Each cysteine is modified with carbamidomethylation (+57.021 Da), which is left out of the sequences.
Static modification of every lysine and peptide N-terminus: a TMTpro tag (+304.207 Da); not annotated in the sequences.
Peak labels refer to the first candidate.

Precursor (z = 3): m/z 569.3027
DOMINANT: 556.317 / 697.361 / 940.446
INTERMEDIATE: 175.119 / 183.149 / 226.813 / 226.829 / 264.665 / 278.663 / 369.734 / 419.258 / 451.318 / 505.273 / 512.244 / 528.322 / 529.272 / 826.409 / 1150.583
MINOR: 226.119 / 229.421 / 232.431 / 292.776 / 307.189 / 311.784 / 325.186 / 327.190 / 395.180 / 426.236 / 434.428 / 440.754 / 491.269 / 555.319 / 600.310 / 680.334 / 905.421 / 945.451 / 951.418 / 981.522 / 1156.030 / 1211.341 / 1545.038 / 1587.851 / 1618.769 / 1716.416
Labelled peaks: 175.119: y1 | 226.119: int(PQ) | 278.663: b3(2+) | 325.186: int(PIN) | 327.190: b4(2+) | 419.258: b2 | 440.754: b6(2+) | 505.273: b7(2+) | 512.244: y4-17 | 528.322: a3 | 529.272: y4 | 556.317: b3 | 600.310: y5 | 680.334: y6-17 | 697.361: y6 | 826.409: y7 | 940.446: y8 | 1150.583: y10
Rank 1: GGHPINEPAPQER, probability 99%
Modifications: only the fixed ones | Chemical formula: C67[13C]7H117N21[15N]2O23 | Calculated monoisotopic mass: 1704.8868 Da | Error: -0.3 ppm | Explained intensity: 63% | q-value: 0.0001 | From protein: Excinuclease ABC subunit C (uvrC, Q6MR45) | Location: 464-476 | Taxon: Bdellovibrio bacteriovorus | Precursor neutral mass: 1704.886 Da | Order not fixed by the main ion series: G1-G2, P10-E12

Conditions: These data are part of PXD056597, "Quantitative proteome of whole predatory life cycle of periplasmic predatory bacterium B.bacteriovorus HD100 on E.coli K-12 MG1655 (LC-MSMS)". Organism(s): Bdellovibrio bacteriovorus HD100. Sample details: strain: HD100 and K-12 MG1655; material: cell pellet; genotype: wild type; medium: Ca/HEPES buffer. Enzyme used for proteolysis: trypsin. Spectra from Orbitrap Fusion Lumos.